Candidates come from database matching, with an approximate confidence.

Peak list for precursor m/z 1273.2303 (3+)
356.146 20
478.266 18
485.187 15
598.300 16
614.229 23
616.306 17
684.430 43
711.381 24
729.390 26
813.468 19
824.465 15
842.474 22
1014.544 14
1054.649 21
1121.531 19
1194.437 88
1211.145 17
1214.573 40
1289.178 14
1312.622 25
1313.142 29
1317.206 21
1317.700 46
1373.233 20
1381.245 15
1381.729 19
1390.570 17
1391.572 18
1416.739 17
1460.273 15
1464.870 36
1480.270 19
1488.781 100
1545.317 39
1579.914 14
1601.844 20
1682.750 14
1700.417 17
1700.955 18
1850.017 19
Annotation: none
Peptide matches: unknown
Neutral mass: 3816.669 Da

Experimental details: Sample from Cricetulus griseus. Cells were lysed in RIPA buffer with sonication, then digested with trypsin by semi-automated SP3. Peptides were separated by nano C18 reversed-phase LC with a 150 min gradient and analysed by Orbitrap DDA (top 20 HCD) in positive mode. Experimental condition: strain: CHO-K1 (monoclonal antibody producing); material: cells; medium: SFM-II; treatment: temperature shift to 31 °C. Digestion: trypsin. Fragmentation: HCD; instrument: Orbitrap Eclipse.